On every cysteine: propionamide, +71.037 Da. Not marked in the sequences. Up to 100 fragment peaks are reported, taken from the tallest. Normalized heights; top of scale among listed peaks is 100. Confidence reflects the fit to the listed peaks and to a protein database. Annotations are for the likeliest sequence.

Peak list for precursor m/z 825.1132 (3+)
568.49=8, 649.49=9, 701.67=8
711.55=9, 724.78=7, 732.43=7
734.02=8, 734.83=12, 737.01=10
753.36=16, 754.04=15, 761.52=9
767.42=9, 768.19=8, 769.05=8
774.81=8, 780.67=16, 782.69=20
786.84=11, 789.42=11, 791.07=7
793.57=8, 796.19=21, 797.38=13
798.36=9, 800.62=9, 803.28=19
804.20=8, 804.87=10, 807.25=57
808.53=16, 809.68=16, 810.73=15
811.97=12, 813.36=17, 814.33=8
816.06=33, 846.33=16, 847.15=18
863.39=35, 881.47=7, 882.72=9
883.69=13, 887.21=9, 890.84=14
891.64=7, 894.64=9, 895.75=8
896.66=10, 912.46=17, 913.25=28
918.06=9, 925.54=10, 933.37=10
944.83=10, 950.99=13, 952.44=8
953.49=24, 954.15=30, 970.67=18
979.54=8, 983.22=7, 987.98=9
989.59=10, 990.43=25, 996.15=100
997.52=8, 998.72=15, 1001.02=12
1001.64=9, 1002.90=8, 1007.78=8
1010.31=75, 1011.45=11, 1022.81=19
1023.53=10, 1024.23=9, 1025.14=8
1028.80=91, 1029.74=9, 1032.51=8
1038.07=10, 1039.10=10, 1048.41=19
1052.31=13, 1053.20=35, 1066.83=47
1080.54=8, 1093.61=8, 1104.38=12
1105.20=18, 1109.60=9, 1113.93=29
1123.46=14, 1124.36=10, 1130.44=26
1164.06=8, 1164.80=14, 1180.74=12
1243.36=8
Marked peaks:
y6	649.49
y8 +TM	881.47
y10 +IE	1123.46
y15²⁺	796.19
y18²⁺ +DVT	953.49
y20²⁺ +LL	1066.83
b5	568.49
b10	1093.61
b14²⁺	732.43
b17²⁺ +ETM	913.25
b19²⁺ +GN	998.72
b22²⁺ +VMT	1164.06
y19²⁺ or y9	1010.31
b11 or y11	1180.74
y10+i	1124.36
Peptide: DLLLLDVTPLSLGIETMGNVMTK
Assignment confidence: 99%
Competing matches: n/a
Matched intensity: 18%
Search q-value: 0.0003
Organism: Clostridioides difficile
Observed mass: 2472.318 Da
Stretches of unproven order: D1-L3, D6-T8, P9-L10, S11-G13, T16-M17, G18-N19, V20-T22

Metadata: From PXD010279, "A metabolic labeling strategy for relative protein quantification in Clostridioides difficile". This sample is of Clostridioides difficile 630 origin. The sample: strain: 630Δerm; material: cells; extract: cytosolic protein fraction; medium: brain heart infusion (BHI) complex medium; time: late exponential phase; internal standard: 15N-labelled cells grown on 15N-CDCM. The proteins underwent trypsin digestion. Spectra were acquired by CID fragmentation; the instrument was LTQ Orbitrap Velos. The fragment scans are low resolution (about ±0.5 m/z).